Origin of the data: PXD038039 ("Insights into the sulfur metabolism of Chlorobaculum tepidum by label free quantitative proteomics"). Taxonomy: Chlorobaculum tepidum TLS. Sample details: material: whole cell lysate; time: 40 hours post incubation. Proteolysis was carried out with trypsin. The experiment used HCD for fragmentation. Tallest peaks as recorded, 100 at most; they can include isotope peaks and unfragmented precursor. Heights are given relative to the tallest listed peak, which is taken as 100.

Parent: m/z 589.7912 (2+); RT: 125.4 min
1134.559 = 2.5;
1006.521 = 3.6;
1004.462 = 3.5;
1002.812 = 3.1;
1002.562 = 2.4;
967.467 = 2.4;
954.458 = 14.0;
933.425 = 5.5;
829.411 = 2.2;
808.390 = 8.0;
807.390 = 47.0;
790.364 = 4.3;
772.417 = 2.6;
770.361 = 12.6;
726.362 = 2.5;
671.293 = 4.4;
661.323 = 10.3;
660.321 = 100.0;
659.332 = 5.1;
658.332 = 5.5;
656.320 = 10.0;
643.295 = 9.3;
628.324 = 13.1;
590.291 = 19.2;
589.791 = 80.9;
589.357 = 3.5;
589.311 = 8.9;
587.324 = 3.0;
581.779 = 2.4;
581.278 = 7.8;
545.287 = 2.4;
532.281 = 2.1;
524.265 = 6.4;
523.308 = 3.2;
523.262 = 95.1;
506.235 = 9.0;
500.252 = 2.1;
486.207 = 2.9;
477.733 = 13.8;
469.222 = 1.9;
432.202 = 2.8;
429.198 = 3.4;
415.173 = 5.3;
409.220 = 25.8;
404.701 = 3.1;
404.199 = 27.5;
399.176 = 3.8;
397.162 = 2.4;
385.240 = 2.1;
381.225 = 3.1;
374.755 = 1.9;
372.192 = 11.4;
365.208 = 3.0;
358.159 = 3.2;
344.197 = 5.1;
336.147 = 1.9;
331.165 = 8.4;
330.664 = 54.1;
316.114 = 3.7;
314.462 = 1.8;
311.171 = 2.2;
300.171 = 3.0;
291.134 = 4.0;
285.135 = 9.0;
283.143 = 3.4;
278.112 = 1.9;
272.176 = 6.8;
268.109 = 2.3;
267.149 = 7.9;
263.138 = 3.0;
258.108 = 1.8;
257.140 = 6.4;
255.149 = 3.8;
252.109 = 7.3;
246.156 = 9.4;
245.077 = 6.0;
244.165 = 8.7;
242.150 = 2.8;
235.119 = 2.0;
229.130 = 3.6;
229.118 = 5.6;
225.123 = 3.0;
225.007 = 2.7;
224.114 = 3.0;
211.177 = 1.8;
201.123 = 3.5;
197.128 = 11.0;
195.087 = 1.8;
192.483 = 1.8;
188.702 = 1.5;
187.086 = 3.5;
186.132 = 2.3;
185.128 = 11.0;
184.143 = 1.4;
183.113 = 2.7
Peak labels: 197.13 = a2, 224.11 = internal HN-CO, 225.12 = b2, 229.13 = y2-NH3, 246.16 = y2, 252.11 = internal HN, 257.14 = internal FH-CO, 278.11 = internal NY, 285.14 = internal FH, 330.66 = y5²⁺, 331.17 = y5²⁺ 13C, 344.20 = a3, 372.19 = b3, 399.18 = internal FHN, 404.20 = y6²⁺, 404.70 = y6²⁺ 13C, 409.22 = y3, 415.17 = internal HNY, 432.20 = internal FFH, 469.22 = y7-NH3²⁺, 477.73 = y7²⁺, 486.21 = internal HNYA, 506.24 = y4-NH3, 523.26 = y4, 524.27 = y4 13C, 545.29 = internal LFFH, 581.28 = parent-NH3²⁺, 581.78 = parent-NH3²⁺ 13C, 589.79 = parent²⁺, 590.29 = parent²⁺ 13C, 628.32 = a5, 643.30 = y5-NH3, 656.32 = b5, 660.32 = y5, 661.32 = y5 13C, 770.36 = b6, 790.36 = y6-NH3, 807.39 = y6, 808.39 = y6 13C, 933.43 = b7, 954.46 = y7, 1004.46 = b8
Possible sequences:
1) (pyro)-QLFFHNYAR (very strong)
Modified residues: cyclisation to pyroglutamate on the N-terminus; Monoisotopic mass: 1177.5669 Da; Intensity explained: 79%; Cleavages seen: 7 of 8; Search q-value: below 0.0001; Protein's organism: Chlorobaculum tepidum; Precursor neutral mass: 1177.568 Da; Order not fixed by the main ion series: Q1-L2